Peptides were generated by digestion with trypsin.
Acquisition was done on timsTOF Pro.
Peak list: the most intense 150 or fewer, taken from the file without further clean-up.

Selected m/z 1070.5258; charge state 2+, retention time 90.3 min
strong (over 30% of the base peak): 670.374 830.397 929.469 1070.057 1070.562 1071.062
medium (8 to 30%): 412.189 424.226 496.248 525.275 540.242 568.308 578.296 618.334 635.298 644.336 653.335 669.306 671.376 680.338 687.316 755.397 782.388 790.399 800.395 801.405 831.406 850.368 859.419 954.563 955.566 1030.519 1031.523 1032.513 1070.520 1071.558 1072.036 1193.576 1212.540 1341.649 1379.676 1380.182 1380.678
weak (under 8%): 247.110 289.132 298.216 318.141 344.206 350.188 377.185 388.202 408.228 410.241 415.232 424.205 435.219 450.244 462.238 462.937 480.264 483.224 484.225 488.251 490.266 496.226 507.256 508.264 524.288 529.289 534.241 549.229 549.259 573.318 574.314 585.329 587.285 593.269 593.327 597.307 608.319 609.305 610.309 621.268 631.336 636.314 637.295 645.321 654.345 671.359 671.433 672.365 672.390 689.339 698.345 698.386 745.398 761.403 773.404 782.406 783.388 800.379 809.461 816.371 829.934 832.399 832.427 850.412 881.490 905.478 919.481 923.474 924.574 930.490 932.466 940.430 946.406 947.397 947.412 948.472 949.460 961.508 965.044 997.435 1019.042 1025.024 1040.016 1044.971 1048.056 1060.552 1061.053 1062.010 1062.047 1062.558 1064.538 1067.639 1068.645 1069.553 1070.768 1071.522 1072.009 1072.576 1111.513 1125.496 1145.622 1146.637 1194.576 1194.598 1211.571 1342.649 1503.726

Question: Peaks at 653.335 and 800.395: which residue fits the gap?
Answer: The separation is 147.060, consistent with phenylalanine (F) at residue mass 147.068.

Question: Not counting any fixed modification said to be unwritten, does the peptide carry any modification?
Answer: Yes: carbamidomethylation on C12.

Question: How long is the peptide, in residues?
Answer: It has 18 residues.

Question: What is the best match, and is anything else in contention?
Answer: IFYTAGFFYTVC(cam)PPAVMR, 99%

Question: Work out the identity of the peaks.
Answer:
| m/z | ion |
|---|---|
| 670.374 | y6 |
| 830.397 | y7 |
| 929.469 | y8 |
| 1030.519 | y9 |
| 1193.576 | y10 |
| 831.406 | y7 isotope |
| 671.376 | y6 isotope |
| 1031.523 | y9 isotope |
| 525.275 | b4 |
| 1070.520 | precursor^2 |
| 412.189 | int. FYT |
| 578.296 | b5-H2O |
| 800.395 | b7 |
| 653.335 | b6 |
| 782.388 | b7-H2O |
| 424.226 | b3 |
| 1194.576 | y10 isotope |
| 573.318 | y5 |
| 377.185 | int. TAGF |
| 1062.010 | precursor-NH3^2 |
| 1211.571 | b10 |
| 388.202 | y3-NH3 |
| 850.412 | y15-NH3^2 |
| 483.224 | int. FYTA |
| 507.256 | b4-H2O |
| 783.388 | b7-H2O isotope |
| 940.430 | y16^2 |
| 289.132 | y2-NH3 |

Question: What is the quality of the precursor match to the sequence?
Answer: We calculate m/z 1070.5234, so the error is +2.3 ppm.

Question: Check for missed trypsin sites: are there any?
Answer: The peptide contains none.

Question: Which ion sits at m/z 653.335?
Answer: What appears at m/z 653.335 is b6, namely the first 6 residues (IFYTAG), charge 1+.